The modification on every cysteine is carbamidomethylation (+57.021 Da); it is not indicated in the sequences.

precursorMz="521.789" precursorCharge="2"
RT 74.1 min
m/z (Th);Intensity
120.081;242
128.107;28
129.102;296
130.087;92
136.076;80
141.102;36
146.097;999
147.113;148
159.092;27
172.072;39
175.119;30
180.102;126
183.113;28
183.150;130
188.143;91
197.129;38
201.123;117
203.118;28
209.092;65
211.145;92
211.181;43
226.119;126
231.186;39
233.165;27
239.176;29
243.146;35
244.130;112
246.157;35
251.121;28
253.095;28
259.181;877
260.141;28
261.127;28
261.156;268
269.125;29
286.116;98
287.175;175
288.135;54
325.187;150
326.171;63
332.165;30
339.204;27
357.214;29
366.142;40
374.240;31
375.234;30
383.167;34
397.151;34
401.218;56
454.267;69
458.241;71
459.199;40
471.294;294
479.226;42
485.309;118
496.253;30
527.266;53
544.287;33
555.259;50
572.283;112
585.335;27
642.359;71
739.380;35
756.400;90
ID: [+26.0157]-LFNGNPLNK
Certainty: probable, 90%
PTMs: an acetaldehyde adduct on the N-terminus
Calculated monoisotopic mass: 1041.5607 Da
Share of listed intensity explained: 59%
Backbone bonds with an ion: 7 of 8
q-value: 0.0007
From protein: Flagellar filament outer layer protein FlaA, putative (TDE_1409, Q73MU8)
Protein positions: 76-84
Species: Treponema denticola
Precursor neutral mass: 1041.563 Da
Residues whose order the peaks leave open: L1-F2
Ion assignments: immonium F 120.081 | y1-H2O+ 129.102 | y1-NH3+ 130.087 | y1+ 147.113 | int NG 172.072 | int PL-CO 183.150 | int PL 211.145 | y2-H2O+ 243.146 | y2-NH3+ 244.130 | a2+ 259.181 | y2+ 261.156 | int GNP 269.125 | int NGN 286.116 | b2+ 287.175 | int NPL 325.187 | y3-NH3+ 357.214 | y3+ 374.240 | int NGNP 383.167 | b3+ 401.218 | y4-NH3+ 454.267 | b4+ 458.241 | y4+ 471.294 | a5+ 544.287 | b5-NH3+ 555.259 | b5+ 572.283 | y5+ 585.335 | y6+ 642.359 | y7-NH3+ 739.380 | y7+ 756.400

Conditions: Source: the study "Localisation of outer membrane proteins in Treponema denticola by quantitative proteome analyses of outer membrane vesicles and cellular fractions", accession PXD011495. Derived from Treponema denticola ATCC 35405. Label-free proteomics of Treponema denticola outer membrane vesicles and cellular fractions to localise outer membrane proteins and lipoproteins. Whole cell samples are compared with other fractions across replicates. Recorded for this sample: strain: ATCC 35405. Proteolytic enzyme: trypsin. Fragment spectra were generated by HCD and measured on Q Exactive.